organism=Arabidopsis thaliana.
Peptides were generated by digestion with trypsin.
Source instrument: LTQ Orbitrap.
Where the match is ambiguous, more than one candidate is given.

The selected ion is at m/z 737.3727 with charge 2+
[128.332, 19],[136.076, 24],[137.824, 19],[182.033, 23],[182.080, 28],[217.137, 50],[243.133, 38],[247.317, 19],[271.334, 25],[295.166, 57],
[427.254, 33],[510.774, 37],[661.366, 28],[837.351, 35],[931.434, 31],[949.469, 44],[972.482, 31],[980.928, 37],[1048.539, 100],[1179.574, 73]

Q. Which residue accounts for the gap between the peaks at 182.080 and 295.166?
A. Between the peaks lies a gap of 113.086, matching leucine or isoleucine (L/I), for which the residue mass is 113.084.

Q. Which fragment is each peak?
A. 182.080 y1+, 295.166 y2+, 243.133 b2+, 661.366 b6+, 949.469 b9+, 1048.539 b10+, 1179.574 b11+, 136.076 Imm-Y

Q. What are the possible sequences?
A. IEAPIHSSNVMLY
Estimated confidence: very high

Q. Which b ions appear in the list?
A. b2, b6, b9, b10 and b11.

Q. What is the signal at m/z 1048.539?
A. m/z 1048.539: b10+, the first 10 residues (IEAPIHSSNV), charge 1+.

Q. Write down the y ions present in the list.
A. y1 and y2.

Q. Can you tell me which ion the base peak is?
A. The signal at m/z 1048.539 is annotated b10+: the first 10 residues (IEAPIHSSNV), charge 1+.